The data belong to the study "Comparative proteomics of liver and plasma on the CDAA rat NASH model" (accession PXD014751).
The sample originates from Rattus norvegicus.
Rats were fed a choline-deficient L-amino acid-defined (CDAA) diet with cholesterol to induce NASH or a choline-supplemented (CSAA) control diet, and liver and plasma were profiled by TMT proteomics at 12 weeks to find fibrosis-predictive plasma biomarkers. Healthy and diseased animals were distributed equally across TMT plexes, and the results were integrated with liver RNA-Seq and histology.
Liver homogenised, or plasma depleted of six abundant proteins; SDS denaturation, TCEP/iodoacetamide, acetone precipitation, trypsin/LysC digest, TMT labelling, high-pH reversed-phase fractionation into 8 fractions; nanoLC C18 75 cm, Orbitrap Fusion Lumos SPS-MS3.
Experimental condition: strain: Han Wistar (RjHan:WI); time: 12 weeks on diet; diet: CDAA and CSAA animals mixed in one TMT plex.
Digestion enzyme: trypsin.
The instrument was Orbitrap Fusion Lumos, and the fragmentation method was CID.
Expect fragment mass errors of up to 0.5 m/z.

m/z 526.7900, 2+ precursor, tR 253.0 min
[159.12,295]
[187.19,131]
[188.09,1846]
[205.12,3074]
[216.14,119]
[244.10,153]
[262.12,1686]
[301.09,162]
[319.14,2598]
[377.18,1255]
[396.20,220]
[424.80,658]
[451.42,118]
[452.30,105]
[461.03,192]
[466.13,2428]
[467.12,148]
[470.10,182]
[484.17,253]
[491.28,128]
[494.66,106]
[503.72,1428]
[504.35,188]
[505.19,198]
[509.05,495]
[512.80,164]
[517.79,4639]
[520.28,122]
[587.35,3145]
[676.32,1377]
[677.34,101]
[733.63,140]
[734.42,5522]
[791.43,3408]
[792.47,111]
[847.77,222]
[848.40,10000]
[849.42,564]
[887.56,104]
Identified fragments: 205.12 [y1 +W], 262.12 [y2 +G], 319.14 [y3 +G], 466.13 [y4 +F], 676.32 [y6 +PL], 377.18 [b1 +(tmt)-F], 587.35 [b3 +PL], 734.42 [b4 +F], 791.43 [b5 +G], 848.40 [b6 +G], 188.09 [y1-NH3], 517.79 [p-H2O++], 159.12 [immonium W], 467.12 [y4 isotope], 677.34 [y6 isotope], 792.47 [b5 isotope], 849.42 [b6 isotope]
ID: (tmt)-FPLFGGW - 0.99
Mass error: -3.7 ppm
Matched intensity: 88%
Bond coverage: 5 of 6
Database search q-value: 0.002
Taxon: Rattus norvegicus
Precursor neutral mass: 1051.565 Da
Cleavage: one end was not made by the enzyme